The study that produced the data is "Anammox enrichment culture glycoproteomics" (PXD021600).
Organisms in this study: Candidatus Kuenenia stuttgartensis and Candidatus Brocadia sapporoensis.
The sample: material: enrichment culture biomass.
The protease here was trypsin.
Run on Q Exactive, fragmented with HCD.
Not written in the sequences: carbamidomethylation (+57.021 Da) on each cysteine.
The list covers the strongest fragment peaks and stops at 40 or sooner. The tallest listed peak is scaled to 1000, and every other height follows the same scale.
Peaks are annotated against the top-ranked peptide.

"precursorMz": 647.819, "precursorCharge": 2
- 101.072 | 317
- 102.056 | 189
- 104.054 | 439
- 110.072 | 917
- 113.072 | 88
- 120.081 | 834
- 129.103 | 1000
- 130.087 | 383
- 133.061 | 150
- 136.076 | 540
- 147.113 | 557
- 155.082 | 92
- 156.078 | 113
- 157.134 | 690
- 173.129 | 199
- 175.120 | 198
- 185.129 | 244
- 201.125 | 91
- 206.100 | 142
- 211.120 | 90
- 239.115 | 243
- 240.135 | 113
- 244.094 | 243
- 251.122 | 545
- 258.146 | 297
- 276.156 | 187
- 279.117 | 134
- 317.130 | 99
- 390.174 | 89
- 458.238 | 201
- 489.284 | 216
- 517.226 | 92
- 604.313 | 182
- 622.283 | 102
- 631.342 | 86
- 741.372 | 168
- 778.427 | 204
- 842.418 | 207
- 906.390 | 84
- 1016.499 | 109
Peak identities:
147.113 y1 +K
276.156 y2 +E
631.342 y5 +NQI
458.238 y7(2+) +HF
279.117 b2 +MF
517.226 b4 +TH
906.390 b7 +FNQ
129.103 y1-18
130.087 y1-17
258.146 y2-18
251.122 a2
211.120 internal TH-28
239.115 internal TH
101.072 Q immonium
102.056 E immonium
104.054 M immonium
110.072 H immonium
120.081 F immonium
Candidate sequences:
  MFTHFNQIEK 99%
Modifications: none
Elemental formula: C59H87N15O16S
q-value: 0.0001
Neutral mass: 1293.623 Da
Order not shown by the fragments: M1-F2, N6-Q7